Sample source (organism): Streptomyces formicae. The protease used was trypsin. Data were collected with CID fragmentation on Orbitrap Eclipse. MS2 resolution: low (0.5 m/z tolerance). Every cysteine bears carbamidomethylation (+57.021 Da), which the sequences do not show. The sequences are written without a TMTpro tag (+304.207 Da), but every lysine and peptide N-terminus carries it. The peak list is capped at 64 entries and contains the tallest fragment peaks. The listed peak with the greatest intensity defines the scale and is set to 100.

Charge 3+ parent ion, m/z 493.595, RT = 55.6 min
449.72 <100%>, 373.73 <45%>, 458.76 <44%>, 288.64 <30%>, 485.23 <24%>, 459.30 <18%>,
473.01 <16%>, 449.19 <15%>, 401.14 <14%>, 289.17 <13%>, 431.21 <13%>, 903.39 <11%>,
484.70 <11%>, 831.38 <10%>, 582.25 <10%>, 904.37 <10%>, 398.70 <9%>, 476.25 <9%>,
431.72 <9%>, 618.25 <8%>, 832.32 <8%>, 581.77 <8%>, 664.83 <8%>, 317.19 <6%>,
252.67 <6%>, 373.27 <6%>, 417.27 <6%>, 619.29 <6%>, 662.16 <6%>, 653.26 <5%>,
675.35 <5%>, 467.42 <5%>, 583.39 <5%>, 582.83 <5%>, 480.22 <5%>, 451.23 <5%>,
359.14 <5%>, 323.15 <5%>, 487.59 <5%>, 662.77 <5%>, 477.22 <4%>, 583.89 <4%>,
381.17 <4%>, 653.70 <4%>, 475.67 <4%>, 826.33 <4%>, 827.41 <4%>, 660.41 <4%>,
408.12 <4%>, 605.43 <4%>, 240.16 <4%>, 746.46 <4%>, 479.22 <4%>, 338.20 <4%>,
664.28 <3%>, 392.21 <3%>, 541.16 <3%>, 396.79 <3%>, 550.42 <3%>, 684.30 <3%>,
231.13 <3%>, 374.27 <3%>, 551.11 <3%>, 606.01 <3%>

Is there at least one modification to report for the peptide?
Modifications to report: none.

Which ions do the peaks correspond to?
y5: 618.25
y8: 903.39
b2^2+: 288.64
b4: 746.46
b4^2+: 373.73
b5^2+: 431.21
b7^2+: 582.25
a3: 605.43

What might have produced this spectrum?
RDGLDWDAAR
Conf.: very likely

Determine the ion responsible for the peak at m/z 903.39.
mz=903.39; ion=y8; description=the last 8 residues (GLDWDAAR), charge 1+

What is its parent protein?
Pup ligase PafA-like protein (KY5_1449c, A0A291Q4P5), residues 377 to 386.

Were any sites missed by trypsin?
Missed sites: 1, after R1.